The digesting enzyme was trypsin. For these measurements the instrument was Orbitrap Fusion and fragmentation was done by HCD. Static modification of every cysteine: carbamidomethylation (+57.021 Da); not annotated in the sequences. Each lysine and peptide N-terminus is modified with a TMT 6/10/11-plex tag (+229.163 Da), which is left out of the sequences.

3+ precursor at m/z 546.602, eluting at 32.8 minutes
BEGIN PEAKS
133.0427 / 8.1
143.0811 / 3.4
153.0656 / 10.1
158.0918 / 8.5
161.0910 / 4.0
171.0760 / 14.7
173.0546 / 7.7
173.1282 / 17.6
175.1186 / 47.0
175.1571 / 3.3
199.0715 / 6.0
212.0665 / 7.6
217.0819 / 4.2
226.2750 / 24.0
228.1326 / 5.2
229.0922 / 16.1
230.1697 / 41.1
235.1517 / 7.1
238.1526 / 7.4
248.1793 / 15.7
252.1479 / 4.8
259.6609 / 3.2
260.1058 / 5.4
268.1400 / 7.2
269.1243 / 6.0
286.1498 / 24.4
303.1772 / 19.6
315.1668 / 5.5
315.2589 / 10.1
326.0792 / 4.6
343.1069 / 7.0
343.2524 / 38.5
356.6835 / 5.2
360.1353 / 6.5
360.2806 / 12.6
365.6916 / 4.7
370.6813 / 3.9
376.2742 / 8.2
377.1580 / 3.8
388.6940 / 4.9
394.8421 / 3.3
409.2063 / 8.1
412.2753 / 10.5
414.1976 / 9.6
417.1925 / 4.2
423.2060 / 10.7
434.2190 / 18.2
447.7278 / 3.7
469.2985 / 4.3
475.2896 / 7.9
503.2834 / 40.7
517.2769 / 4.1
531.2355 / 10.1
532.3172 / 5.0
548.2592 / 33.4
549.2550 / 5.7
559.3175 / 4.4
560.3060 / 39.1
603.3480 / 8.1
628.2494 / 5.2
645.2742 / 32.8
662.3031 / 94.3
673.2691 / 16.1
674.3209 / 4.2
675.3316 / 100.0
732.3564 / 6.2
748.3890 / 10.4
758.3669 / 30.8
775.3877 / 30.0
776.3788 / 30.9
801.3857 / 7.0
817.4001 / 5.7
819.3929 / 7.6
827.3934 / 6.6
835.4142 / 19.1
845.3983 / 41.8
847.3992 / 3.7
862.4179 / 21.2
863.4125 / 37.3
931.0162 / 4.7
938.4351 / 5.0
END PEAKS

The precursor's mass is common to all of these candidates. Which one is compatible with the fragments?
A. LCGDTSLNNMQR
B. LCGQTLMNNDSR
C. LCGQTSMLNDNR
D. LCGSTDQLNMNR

The answer is LCGDTSLNNMQR, option A. In terms of matched b and y ions, the counts are 13 for A, 4 for B, 4 for C and 7 for D.

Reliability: 99%
Fragment ions:
175.1186  y1
303.1772  y2
434.2190  y3
548.2592  y4
662.3031  y5
775.3877  y6
862.4179  y7
343.2524  b1
503.2834  b2
560.3060  b3
675.3316  b4
776.3788  b5
863.4125  b6
158.0918  y1-NH3
286.1498  y2-NH3
417.1925  y3-NH3
531.2355  y4-NH3
645.2742  y5-NH3
758.3669  b5-H2O
845.3983  b6-H2O
315.2589  a1
475.2896  a2
748.3890  a5
835.4142  a6
819.3929  p 2+
173.0546  int(GD)
199.0715  int(DT-H2O)
217.0819  int(DT)
228.1326  int(LN)
229.0922  int(NN)
260.1058  int(MQ)
315.1668  int(SLN)
360.1353  int(NNM)
133.0427  C(cam) immonium
230.1697  cleaved tag